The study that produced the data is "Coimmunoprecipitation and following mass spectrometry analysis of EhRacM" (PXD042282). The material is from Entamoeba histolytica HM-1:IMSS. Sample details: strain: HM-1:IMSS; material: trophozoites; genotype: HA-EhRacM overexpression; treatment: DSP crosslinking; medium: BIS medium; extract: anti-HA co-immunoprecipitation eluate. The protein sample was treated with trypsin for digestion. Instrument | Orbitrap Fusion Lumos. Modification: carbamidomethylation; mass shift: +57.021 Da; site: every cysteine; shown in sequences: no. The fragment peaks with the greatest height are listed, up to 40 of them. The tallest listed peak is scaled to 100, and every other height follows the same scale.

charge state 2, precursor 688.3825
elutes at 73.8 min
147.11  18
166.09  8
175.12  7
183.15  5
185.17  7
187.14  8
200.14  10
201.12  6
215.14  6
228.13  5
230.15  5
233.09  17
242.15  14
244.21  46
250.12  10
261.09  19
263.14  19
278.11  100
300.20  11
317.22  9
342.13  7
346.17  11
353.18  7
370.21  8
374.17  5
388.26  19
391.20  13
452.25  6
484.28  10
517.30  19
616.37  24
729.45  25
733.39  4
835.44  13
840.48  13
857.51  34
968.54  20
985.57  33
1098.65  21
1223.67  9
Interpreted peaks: 278.11 is b(2); 857.51 is y(8); 985.57 is y(9); 729.45 is y(7); 616.37 is y(6); 1098.65 is y(10); 968.54 is y(9)-NH3; 388.26 is y(4); 517.30 is y(5); 261.09 is b(2)-NH3; 147.11 is y(1); 242.15 is IQ internal; 391.20 is b(3); 840.48 is y(8)-NH3; 250.12 is a(2); 484.28 is y(9)-H2O++; 200.14 is NI-CO internal; 317.22 is y(3); 370.21 is IQQ internal; 228.13 is NI internal; 374.17 is b(3)-NH3
Possible peptides:
1) YNIQQLVEAGIK (confidence 0.99)
Mods: none; Elemental formula: C62H102N16O19; Mass error: -0.2 ppm; Matched intensity: 68%; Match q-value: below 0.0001; Protein's organism: Entamoeba histolytica; Neutral mass: 1374.750 Da; Residues whose order the peaks leave open: Y1-N2, G10-I11